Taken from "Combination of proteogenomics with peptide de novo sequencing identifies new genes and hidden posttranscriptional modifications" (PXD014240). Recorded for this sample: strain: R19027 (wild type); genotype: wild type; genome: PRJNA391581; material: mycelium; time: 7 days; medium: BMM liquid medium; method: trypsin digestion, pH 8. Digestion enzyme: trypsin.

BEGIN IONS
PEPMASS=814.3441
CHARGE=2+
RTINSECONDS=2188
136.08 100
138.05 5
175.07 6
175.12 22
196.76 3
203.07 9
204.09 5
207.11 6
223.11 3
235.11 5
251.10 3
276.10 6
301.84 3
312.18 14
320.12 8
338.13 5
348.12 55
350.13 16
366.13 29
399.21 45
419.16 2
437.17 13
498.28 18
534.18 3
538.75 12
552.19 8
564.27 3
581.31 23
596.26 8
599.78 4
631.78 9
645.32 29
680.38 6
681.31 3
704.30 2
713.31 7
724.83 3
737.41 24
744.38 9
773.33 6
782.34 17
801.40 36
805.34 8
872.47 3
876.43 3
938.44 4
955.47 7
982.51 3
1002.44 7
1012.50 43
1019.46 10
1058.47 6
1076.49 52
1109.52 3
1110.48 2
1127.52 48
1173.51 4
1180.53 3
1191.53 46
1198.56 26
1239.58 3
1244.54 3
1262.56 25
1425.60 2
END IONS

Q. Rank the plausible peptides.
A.
- DSYADGW[Dioxidation]GVM[Oxidation]VSHR	strong, 90%

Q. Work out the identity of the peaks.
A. 136.08 -> immonium Y; 348.12 -> b(3)-H2O; 1076.49 -> y(9); 1127.52 -> y(10)-CH4SO; 1191.53 -> y(10); 399.21 -> y(3); 1012.50 -> y(9)-CH4SO; 801.40 -> y(7); 645.32 -> y(5); 366.13 -> b(3); 1198.56 -> y(11)-CH4SO; 1262.56 -> y(11); 737.41 -> y(7)-CH4SO; 581.31 -> y(5)-CH4SO; 175.12 -> y(1); 498.28 -> y(4); 782.34 -> prec-CH4SO^2; 350.13 -> int. YAD; 312.18 -> y(2); 437.17 -> b(4); 538.75 -> y(9)^2; 1019.46 -> y(8); 631.78 -> y(11)^2; 203.07 -> b(2); 744.38 -> y(6); 596.26 -> y(10)^2; 805.34 -> prec-H2O^2; 552.19 -> b(5); 713.31 -> y(12)^2; 955.47 -> y(8)-CH4SO; 1002.44 -> y(8)-NH3; 175.07 -> a(2); 207.11 -> int. YA-CO; 1058.47 -> y(9)-H2O; 680.38 -> y(6)-CH4SO; 338.13 -> a(3); 235.11 -> int. YA; 599.78 -> y(11)-CH4SO^2; 1173.51 -> y(10)-H2O; 681.31 -> y(12)-CH4SO^2; 564.27 -> y(10)-CH4SO^2; 534.18 -> b(5)-H2O; 1244.54 -> y(11)-H2O; 251.10 -> int. SY; 223.11 -> int. SY-CO; 419.16 -> b(4)-H2O; 704.30 -> y(12)-H2O^2

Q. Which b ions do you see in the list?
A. b2, b3, b4 and b5.

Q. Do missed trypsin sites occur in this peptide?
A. No site was missed.